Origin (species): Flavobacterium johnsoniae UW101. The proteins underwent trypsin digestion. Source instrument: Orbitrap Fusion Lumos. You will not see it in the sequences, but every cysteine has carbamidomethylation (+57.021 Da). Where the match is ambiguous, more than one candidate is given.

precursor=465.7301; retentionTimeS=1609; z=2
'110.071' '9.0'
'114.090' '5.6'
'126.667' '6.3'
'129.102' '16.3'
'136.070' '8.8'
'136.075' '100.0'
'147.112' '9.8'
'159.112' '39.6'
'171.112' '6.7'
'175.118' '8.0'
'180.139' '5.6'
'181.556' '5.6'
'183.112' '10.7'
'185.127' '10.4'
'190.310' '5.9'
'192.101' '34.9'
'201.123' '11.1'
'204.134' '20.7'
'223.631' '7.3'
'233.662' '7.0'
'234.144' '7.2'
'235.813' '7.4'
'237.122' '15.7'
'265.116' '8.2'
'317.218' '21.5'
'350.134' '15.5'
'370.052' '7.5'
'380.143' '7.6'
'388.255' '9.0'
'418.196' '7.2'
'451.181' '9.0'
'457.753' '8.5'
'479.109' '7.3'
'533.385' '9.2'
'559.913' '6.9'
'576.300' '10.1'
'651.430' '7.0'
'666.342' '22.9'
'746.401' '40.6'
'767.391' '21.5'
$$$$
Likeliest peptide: YTDYALGK (prob. 0.99)
Modifications: none
Theoretical neutral mass: 929.4494 Da
Bonds covered: 7 of 7
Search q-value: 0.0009
Organism: Flavobacterium johnsoniae
Stretches of unproven order: none
Matched peaks: 147.112 y_1+, 204.134 y_2+, 317.218 y_3+, 388.255 y_4+, 666.342 y_6+, 767.391 y_7+, 265.116 b_2+, 380.143 b_3+, 129.102 y_1-H2O+, 237.122 a_2+, 171.112 internal LG, 185.127 internal AL, 350.134 internal DYA, 451.181 internal TDYA, 136.075 imm Y